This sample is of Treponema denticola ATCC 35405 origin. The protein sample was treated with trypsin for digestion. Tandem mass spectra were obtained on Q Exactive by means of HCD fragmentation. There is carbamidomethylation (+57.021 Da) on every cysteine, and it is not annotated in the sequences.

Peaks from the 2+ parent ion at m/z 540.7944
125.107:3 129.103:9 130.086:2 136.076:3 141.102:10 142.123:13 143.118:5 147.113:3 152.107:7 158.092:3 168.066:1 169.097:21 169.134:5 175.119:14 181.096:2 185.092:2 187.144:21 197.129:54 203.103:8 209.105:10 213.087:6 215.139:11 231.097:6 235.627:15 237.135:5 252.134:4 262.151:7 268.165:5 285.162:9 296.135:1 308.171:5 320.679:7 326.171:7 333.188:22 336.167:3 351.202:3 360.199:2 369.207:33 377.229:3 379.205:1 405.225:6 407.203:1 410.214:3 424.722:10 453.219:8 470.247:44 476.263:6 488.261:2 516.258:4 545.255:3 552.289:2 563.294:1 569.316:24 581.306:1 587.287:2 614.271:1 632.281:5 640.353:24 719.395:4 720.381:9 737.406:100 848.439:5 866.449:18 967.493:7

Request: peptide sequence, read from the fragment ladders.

The precursor m/z of 540.7944 at charge 2+ translates to a neutral mass of 1079.574 Da.

y series | from C-terminus | start H2O + H+ (19.018):
y1 175.119: +156.101 = R
y2 262.151: +87.032 = S
y3 333.188: +71.037 = A
y4 470.247: +137.059 = H
y5 569.316: +99.069 = V
y6 640.353: +71.037 = A
y7 737.406: +97.053 = P
y8 866.449: +129.043 = E
y9 967.493: +101.044 = T
What remains between the final y ion and the whole peptide (MH+)? 113.09 = L/I

Peptide matched to the spectrum: LTEPAVHASR, computed mass 1079.572 Da. The masses do not tell L from I, so that choice is not read from the ladders.

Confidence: very high
Peaks accounted for: 141.102 (internal PA-CO); 158.092 (y1-NH3); 169.097 (internal PA); 175.119 (y1); 187.144 (a2); 197.129 (b2-H2O); 203.103 (internal TE-CO); 209.105 (internal HA); 213.087 (internal TE-H2O); 215.139 (b2); 231.097 (internal TE); 237.135 (internal VH); 262.151 (y2); 268.165 (internal PAV); 285.162 (y5++); 296.135 (internal HAS); 308.171 (internal AVH); 320.679 (y6++); 326.171 (b3-H2O); 333.188 (y3); 360.199 (y7-H2O++); 369.207 (y7++); 405.225 (internal PAVH); 424.722 (y8-H2O++); 453.219 (y4-NH3); 470.247 (y4); 476.263 (internal PAVHA); 552.289 (y5-NH3); 563.294 (internal PAVHAS); 569.316 (y5); 640.353 (y6); 719.395 (y7-H2O); 720.381 (y7-NH3); 737.406 (y7); 848.439 (y8-H2O); 866.449 (y8); 967.493 (y9)